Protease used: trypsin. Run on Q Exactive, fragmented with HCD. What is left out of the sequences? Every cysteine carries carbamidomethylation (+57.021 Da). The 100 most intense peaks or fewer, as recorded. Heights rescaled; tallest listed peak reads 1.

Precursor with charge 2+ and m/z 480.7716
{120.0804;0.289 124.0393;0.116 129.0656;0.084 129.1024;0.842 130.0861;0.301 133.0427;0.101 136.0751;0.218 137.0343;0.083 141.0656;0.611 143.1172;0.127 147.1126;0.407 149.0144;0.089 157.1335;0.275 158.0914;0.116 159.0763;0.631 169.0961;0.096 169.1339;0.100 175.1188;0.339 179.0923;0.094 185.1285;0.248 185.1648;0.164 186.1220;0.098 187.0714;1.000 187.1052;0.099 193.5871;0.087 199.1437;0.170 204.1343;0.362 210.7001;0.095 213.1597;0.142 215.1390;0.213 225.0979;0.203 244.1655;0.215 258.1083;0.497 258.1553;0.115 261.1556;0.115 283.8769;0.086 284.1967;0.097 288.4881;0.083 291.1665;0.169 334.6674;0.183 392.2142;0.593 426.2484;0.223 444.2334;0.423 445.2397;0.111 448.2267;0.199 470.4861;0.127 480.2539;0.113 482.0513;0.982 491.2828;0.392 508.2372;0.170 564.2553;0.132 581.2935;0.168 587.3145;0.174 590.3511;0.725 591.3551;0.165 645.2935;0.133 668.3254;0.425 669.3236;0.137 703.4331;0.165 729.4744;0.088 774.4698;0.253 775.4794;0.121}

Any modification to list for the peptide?
No, none to report.

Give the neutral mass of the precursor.
Neutral mass = 2 × (m/z − 1.00728) = 959.529 Da.

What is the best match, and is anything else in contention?
GEAIVVTSGK
Assignment confidence: 99%
Lower-ranked matches: none

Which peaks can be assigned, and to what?
147.1126 [y1] | 204.1343 [y2] | 291.1665 [y3] | 392.2142 [y4] | 491.2828 [y5] | 590.3511 [y6] | 703.4331 [y7] | 774.4698 [y8] | 187.0714 [b2] | 258.1083 [b3] | 129.1024 [y1-H2O] | 130.0861 [y1-NH3] | 186.1220 [y2-H2O] | 187.1052 [y2-NH3] | 159.0763 [a2] | 157.1335 [internal AI-CO] | 185.1285 [internal AI] | 185.1648 [internal IV-CO] | 199.1437 [internal VV] | 213.1597 [internal IV] | 284.1967 [internal AIV] | 591.3551 [y6 iso1] | 775.4794 [y8 iso1]

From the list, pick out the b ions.
b2 and b3.

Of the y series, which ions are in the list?
y1, y2, y3, y4, y5, y6, y7 and y8.